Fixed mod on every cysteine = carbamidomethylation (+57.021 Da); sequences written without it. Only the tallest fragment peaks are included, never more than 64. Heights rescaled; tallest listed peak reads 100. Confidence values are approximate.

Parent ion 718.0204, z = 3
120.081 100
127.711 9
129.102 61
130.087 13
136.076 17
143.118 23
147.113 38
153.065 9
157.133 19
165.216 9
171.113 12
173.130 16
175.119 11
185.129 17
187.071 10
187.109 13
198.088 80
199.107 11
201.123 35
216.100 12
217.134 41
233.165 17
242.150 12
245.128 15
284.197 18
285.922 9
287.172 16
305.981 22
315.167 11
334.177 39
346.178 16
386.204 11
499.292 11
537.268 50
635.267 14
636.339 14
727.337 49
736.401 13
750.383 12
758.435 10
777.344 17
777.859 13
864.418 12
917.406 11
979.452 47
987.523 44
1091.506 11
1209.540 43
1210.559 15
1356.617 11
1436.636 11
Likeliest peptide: GSAVALVTPFTEDNNVNFEK
Conf.: 99%
Elemental formula: C95H146N24O33
Calculated monoisotopic mass: 2151.0484 Da
Error: -4.2 ppm
Share of listed intensity explained: 74%
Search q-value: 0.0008
Source protein: 4-hydroxy-tetrahydrodipicolinate synthase (dapA2, Q17ZW8)
Neutral mass: 2151.039 Da
Peaks accounted for: 120.08 Imm-F; 129.10 y1-H2O; 130.09 y1-NH3; 143.12 AV-CO internal; 147.11 y1; 157.13 AL-CO internal; 171.11 AV internal; 173.13 VT-CO internal; 185.13 AL internal; 198.09 b3-H2O; 199.11 TP internal; 201.12 VT internal; 216.10 b3; 217.13 PF-CO internal; 242.15 AVA internal; 245.13 PF internal; 284.20 VAL internal; 287.17 a4; 315.17 b4; 346.18 TPF internal; 386.20 b5; 499.29 b6; 537.27 y4; 636.34 y5; 727.34 y12++; 750.38 y6; 777.86 y13++; 864.42 y7; 979.45 y8; 1209.54 y10; 1356.62 y11; 1436.64 y12-NH3

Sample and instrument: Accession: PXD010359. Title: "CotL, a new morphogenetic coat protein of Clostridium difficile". Organism: Clostridioides difficile 630. Recorded for this sample: strain: 630; material: spores; extract: total spore proteins, urea 8 M. Protease used: trypsin. The fragmentation method was HCD, and the measurements were made on Q Exactive HF.